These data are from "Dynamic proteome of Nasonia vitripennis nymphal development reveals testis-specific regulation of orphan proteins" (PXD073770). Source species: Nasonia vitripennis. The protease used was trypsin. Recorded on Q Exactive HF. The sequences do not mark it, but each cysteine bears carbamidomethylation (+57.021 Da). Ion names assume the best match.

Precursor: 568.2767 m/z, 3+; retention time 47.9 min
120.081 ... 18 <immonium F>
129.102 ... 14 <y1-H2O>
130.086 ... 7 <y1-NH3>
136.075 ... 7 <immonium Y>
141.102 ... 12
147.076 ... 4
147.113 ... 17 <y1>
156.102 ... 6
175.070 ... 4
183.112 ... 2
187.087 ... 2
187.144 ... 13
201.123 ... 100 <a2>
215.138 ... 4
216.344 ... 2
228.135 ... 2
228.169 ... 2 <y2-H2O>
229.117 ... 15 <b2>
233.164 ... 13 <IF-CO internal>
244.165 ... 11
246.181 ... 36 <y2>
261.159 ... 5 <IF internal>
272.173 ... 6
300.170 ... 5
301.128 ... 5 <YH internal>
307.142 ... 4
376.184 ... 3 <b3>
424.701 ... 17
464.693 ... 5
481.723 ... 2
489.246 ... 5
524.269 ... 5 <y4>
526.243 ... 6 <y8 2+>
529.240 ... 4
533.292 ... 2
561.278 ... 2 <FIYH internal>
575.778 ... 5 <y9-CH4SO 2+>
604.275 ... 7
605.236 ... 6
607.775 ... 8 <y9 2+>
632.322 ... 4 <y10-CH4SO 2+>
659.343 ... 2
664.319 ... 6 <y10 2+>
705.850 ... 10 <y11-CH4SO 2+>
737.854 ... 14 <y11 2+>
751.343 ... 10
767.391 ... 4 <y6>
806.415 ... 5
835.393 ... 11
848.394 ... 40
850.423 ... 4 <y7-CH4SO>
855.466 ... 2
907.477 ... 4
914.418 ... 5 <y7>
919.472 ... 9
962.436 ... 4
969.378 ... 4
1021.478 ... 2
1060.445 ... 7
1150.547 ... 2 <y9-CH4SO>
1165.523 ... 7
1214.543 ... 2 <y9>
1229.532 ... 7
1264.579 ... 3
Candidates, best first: {"DIFIYHM[Oxidation]KDYDVK": "very high"}
Modified residues: oxidation on M7
Formula: C79H115N17O23S
Bonds covered: 9 of 12
Order not fixed by the main ion series: D1-I2, K8-D9, Y10-D11
Further peaks fit a co-eluting peptide: SSNPFDNMPK/2 at m/z 568.76, with b2 175.070; y2 244.165; y4 489.246; y5 604.275; y6 751.343; y7 848.394; y8 962.436